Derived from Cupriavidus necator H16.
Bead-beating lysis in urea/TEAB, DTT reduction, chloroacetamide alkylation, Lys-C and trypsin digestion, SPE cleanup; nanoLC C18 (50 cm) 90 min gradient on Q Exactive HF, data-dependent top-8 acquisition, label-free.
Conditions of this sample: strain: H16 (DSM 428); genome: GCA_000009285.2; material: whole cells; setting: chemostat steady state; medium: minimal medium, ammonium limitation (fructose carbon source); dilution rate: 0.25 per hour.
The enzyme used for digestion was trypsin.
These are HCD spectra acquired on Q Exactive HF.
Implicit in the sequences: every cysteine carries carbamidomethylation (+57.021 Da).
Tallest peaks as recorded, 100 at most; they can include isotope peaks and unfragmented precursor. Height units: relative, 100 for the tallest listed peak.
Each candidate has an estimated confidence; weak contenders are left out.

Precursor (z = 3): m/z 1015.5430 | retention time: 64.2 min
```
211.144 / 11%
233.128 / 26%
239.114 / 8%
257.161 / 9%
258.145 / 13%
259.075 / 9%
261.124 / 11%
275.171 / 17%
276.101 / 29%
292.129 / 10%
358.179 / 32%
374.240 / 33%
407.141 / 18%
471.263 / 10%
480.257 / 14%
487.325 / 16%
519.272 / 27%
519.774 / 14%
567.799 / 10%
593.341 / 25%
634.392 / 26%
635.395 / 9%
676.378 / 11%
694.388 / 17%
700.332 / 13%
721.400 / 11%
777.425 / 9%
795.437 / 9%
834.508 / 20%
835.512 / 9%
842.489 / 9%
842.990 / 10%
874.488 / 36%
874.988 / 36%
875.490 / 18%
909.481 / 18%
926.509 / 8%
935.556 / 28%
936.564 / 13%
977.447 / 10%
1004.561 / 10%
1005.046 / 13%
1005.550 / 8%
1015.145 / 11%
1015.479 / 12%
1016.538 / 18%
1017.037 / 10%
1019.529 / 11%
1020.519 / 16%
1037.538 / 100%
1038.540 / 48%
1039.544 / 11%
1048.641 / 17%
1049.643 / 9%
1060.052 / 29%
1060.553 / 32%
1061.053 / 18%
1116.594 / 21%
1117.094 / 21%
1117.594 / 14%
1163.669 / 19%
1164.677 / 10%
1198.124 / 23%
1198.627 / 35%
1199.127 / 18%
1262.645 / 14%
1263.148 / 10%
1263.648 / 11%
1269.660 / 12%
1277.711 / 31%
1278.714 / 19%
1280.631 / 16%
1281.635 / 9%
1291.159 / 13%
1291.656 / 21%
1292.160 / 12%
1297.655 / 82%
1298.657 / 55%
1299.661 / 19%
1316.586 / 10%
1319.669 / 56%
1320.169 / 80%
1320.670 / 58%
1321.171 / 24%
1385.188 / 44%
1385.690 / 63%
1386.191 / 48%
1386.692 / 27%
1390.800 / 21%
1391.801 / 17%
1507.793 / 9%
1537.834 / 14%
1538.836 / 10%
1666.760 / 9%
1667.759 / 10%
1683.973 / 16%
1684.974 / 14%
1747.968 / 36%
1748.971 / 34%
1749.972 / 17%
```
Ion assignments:
275.17  y2
374.24  y3
487.33  y4
634.39  y5
834.51  y7
935.56  y8
1048.64  y9
1163.67  y10
1277.71  y11
1390.80  y12
1537.83  y13
1747.97  y15
874.49  y15++
239.11  b2
480.26  b4
593.34  b5
694.39  b6
795.44  b7
909.48  b8
1037.54  b9
519.27  b9++
567.80  b10++
1297.66  b11
1507.79  b13
257.16  y2-H2O
258.15  y2-NH3
1683.97  y15-CH4SO
842.49  y15-CH4SO++
1060.05  y18-NH3++
676.38  b6-H2O
777.43  b7-H2O
1019.53  b9-H2O
1020.52  b9-NH3
1280.63  b11-NH3
1269.66  a11
211.14  internal-PL
233.13  internal-PY-CO
261.12  internal-PY
358.18  internal-PYP
471.26  internal-PYPL
700.33  internal-PLM[+15.9949]LND
519.77  b9++ 13C
635.40  y5 13C
835.51  y7 13C
842.99  y15-CH4SO++ 13C
874.99  y15++ 13C
875.49  y15++ 13C2
936.56  y8 13C
1038.54  b9 13C
1039.54  b9 13C2
1049.64  y9 13C
1060.55  y18-NH3++ 13C
1061.05  y18-NH3++ 13C2
1164.68  y10 13C
1278.71  y11 13C
1281.64  b11-NH3 13C
1298.66  b11 13C
1299.66  b11 13C2
1391.80  y12 13C
1538.84  y13 13C
1684.97  y15-CH4SO 13C
1748.97  y15 13C
1749.97  y15 13C2
Ranking:
* HTIQLTTNQPYPLM[+15.9949]LNDLTSIFIVQK	high, 99%
Modified residues: oxidation on M14 | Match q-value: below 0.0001 | Species: Cupriavidus necator | Neutral mass: 3043.607 Da